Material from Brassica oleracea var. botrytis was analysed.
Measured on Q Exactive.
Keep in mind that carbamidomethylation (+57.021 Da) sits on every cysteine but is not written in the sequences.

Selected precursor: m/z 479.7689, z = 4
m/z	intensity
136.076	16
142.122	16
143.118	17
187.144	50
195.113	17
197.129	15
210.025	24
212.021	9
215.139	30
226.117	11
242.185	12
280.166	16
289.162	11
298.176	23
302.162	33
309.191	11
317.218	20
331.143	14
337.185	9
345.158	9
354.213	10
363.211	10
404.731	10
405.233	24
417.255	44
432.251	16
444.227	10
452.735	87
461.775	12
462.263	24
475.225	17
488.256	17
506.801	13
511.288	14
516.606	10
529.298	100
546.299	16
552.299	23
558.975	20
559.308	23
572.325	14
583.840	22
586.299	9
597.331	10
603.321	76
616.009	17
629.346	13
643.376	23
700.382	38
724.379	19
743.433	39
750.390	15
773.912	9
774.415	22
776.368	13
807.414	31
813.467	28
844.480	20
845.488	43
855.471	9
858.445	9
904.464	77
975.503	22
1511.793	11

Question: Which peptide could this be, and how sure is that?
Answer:
1. AGIKVCAIKAPGFGENRK [99%]

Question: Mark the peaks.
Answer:
m/z 226.117: APG internal
m/z 242.185: IK internal
m/z 302.162: y5++
m/z 331.143: VCA internal
m/z 345.158: CAI internal
m/z 354.213: KAPG internal
m/z 417.255: y3
m/z 444.227: y8-NH3++
m/z 452.735: y8++
m/z 488.256: y9++
m/z 506.801: b10++
m/z 546.299: y4
m/z 552.299: y10++
m/z 558.975: y15+++
m/z 559.308: y15+++ isotope
m/z 583.840: b12++
m/z 586.299: y5-NH3
m/z 603.321: y5
m/z 629.346: b6
m/z 700.382: b7
m/z 724.379: y13++
m/z 750.390: y6
m/z 773.912: y14++
m/z 807.414: y7
m/z 813.467: b8
m/z 904.464: y8
m/z 975.503: y9

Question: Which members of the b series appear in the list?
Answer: b6, b7, b8, b10 and b12.

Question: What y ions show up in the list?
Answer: y3, y4, y5, y6, y7, y8, y9, y10, y13, y14 and y15.